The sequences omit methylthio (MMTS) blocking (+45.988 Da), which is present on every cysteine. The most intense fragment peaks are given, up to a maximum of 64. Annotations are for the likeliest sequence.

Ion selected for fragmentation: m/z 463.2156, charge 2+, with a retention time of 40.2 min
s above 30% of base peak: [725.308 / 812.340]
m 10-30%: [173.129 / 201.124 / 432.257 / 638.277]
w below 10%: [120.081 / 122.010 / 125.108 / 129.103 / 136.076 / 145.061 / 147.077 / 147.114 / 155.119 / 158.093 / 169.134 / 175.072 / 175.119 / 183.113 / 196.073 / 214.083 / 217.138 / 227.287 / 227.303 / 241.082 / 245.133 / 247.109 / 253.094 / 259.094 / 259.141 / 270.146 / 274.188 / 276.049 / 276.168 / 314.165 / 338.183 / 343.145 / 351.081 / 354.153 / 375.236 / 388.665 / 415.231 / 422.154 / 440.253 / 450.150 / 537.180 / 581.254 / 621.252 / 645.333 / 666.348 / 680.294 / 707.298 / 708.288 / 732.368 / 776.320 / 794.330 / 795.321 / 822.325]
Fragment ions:
ion	m/z
y8	812.340
y7	725.308
a2	173.129
y6	638.277
b2	201.124
y4	432.257
y1	175.119
y5	581.254
y8-H2O	794.330
b2-H2O	183.113
y2	276.168
y2-NH3	259.141
y7-H2O²⁺	354.153
y8-NH3	795.321
int. SS-CO	147.077
int. SS	175.072
b3-H2O	270.146
int. SGCG	351.081
y7-NH3	708.288
y7-H2O	707.298
int. SG	145.061
y3	375.236
y4-NH3	415.231
y1-NH3	158.093
y6-NH3	621.252
Proposed sequence: ISSGCGVTR
Estimated probability: 0.99
Runners-up: n/a
Modified residues: only the fixed ones | Monoisotopic mass: 924.4157 Da | Explained intensity: 82% | Bonds covered: 8 of 8 | Neutral mass: 924.417 Da | Order not fixed by the main ion series: none

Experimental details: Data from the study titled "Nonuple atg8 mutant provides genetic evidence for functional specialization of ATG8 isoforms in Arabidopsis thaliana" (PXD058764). The sample is from Arabidopsis thaliana. Sample details: strain: Col-0; material: seedlings, 7-day-old; extract: streptavidin pull-down of biotinylated proteins, on-bead trypsin digest. Proteins were digested with trypsin. The mass spectrometer used was Orbitrap Exploris 480, with HCD as the fragmentation method.